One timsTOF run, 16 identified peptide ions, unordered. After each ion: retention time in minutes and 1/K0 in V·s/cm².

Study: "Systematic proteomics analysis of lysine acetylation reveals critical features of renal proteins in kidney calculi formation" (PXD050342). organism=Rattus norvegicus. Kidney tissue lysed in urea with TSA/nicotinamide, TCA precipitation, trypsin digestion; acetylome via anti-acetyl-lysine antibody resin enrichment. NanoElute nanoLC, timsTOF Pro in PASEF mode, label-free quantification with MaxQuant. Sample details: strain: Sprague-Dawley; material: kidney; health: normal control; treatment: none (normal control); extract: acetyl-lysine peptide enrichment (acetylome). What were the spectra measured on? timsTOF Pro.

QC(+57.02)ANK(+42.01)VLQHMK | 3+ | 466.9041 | 15.9 min | 0.772
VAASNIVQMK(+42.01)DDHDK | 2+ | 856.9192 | 22.9 min | 1.114
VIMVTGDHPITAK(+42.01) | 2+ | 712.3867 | 31.8 min | 1.008
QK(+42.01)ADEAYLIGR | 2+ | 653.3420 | 27.8 min | 0.965
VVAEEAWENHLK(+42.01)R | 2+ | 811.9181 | 26.1 min | 1.121
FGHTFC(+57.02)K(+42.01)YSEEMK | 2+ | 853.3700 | 23.7 min | 1.100
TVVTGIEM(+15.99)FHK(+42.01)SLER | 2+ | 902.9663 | 34.7 min | 1.228
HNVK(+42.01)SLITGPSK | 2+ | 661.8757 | 21.7 min | 0.974
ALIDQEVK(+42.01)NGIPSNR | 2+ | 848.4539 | 32.7 min | 1.114
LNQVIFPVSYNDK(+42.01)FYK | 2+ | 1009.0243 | 50.4 min | 1.178
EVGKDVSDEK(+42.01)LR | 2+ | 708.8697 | 13.5 min | 1.020
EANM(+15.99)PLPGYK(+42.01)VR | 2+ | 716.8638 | 24.2 min | 0.996
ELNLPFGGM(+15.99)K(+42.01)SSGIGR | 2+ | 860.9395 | 43.0 min | 1.111
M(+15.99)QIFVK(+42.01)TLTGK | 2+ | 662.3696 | 37.3 min | 0.990
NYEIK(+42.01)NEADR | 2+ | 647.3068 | 15.9 min | 0.939
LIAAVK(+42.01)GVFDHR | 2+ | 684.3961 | 38.4 min | 1.039